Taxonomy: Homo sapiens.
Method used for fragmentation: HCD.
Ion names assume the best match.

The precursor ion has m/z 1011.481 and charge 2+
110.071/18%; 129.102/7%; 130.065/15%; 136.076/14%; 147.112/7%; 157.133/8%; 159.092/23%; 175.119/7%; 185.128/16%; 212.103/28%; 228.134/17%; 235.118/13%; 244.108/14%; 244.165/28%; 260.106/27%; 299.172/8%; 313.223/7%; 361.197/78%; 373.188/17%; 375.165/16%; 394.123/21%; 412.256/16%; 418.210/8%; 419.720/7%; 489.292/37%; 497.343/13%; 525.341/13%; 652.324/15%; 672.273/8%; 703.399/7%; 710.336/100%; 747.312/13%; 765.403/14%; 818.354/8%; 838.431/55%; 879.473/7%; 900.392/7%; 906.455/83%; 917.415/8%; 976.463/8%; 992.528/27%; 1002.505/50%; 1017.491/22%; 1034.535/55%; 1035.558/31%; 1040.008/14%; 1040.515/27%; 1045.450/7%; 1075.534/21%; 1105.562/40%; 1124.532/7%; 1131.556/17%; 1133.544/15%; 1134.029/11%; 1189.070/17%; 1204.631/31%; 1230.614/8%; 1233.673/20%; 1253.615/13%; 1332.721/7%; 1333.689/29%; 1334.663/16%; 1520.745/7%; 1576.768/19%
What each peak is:
110.071,imm. H
136.076,imm. Y
159.092,imm. W
175.119,y1
212.103,PN internal
235.118,PH internal
244.108,GW internal
299.172,VAQ internal
361.197,y2
375.165,PNY internal
672.273,b6-NH3
710.336,y5
747.312,PNYGWE internal
818.354,b7
900.392,b8-NH3
906.455,y7
917.415,b8
1017.491,y8-NH3
1034.535,y8
1105.562,y9
1204.631,y10
1333.689,y11
1576.768,y13
Match: APNYGWEVAQPVPHDWR
Assignment confidence: almost certain
Mods: none | Monoisotopic mass: 2020.9544 Da | Matched intensity: 48% | Bond coverage: 9 of 16 | Precursor neutral mass: 2020.947 Da